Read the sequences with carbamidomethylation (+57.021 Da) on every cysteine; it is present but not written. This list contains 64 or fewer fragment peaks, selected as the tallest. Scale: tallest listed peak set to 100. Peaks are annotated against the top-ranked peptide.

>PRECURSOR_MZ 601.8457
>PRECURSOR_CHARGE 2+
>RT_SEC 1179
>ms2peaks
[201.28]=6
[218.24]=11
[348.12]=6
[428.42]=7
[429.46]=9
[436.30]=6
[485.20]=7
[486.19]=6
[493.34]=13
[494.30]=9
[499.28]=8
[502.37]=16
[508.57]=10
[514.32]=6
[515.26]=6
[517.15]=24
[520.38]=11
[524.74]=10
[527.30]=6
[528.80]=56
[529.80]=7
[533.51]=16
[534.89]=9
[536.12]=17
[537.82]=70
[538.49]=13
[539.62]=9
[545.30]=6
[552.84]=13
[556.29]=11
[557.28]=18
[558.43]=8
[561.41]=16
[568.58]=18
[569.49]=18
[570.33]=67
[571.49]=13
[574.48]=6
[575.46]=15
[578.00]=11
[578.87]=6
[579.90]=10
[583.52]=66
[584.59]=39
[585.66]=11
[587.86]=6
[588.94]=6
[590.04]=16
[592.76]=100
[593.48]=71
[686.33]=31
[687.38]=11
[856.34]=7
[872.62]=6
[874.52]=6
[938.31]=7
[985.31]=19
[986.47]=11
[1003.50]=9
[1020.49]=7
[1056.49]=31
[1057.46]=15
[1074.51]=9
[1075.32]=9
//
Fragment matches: 218.24 y2 +AK; 517.15 y5 +VSL; 1003.50 y10; 502.37 y10++; 1074.51 y11 +A; 537.82 y11++; 686.33 b7; 872.62 b9 +VS; 1056.49 b11 +LA; 499.28 y5-H2O; 493.34 b10++ or y10-H2O++; 528.80 b11++ or y11-H2O++; 592.76 prec-H2O++; 687.38 b7 iso1; 1057.46 b11 iso1
Peptide call: KAAGSRDVSLAK (confident, 98%)
Mods: none | Formula: C50H91N17O17 | Theoretical neutral mass: 1201.6779 Da | Cleavages seen: 6 of 11 | Organism: Homo sapiens | Neutral mass: 1201.677 Da | Order taken from the database: A3-D7, V8-S9

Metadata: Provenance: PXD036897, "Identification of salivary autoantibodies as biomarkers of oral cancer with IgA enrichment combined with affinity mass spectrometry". The sample originates from Homo sapiens. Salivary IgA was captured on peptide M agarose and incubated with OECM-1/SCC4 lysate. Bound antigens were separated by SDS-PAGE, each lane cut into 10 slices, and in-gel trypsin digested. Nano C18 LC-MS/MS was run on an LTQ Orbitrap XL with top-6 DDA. Sample details: run type: fraction series; strain: OECM-1 and SCC4 cell lysate (mixed); material: antigens immunoprecipitated with salivary IgA; treatment: pull-down with pooled salivary IgA (peptide M beads); extract: SDS-PAGE in-gel tryptic digest; fraction: gel slice 04. Proteolysis was carried out with trypsin. Which instrument and fragmentation? LTQ Orbitrap XL and CID. Low-resolution MS/MS; allow 0.5 m/z on fragment masses.